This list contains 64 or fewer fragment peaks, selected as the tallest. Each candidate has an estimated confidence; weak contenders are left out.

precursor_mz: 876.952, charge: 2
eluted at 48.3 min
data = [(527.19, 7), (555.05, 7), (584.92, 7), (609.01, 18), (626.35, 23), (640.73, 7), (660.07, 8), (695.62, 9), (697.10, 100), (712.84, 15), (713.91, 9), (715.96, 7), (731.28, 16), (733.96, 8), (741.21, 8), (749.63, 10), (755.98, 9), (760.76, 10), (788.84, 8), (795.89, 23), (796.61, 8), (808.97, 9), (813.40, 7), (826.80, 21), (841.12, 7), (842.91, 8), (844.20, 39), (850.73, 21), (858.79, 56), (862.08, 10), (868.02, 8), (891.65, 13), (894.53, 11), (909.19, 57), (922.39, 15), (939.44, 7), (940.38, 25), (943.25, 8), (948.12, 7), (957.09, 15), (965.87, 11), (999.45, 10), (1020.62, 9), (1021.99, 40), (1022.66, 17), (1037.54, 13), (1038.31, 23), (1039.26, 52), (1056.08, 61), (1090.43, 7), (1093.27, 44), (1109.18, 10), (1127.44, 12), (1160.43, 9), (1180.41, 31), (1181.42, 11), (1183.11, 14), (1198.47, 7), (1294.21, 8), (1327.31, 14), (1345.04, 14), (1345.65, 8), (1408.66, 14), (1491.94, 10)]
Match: ASGENNSAILVAAFFNK (near certain)
Chemical formula: C78H121N21O25 | Theoretical neutral mass: 1751.8842 Da | Bonds covered: 9 of 16 | Species: Trichococcus patagoniensis | Observed mass: 1751.889 Da
Explained peaks:
- y6, 697.10
- y8, 909.19
- y10, 1093.27
- y11, 1180.41
- y13, 1408.66
- y16²⁺, 841.12
- b7, 660.07
- b9, 844.20
- b10, 957.09
- b11, 1056.08
- b12, 1127.44
- b13, 1198.47
- y5-NH3, 609.01
- b11-H2O, 1038.31
- b11-NH3, 1039.26
- b12-H2O, 1109.18
- b14-H2O, 1327.31
- precursor-H2O²⁺, 868.02
- y11 M+1, 1181.42

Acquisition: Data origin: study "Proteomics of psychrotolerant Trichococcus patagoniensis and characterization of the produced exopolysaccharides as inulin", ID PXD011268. Biological source: Trichococcus patagoniensis. Sample conditions: strain: DSM 18806T; material: cells; treatment: growth at 0 °C; extract: French press lysate, in-gel tryptic digest; fraction: gel slice c. The proteins underwent trypsin digestion. The instrument was LTQ Orbitrap, and the fragmentation method was CID. The fragment scans are low resolution (about ±0.5 m/z).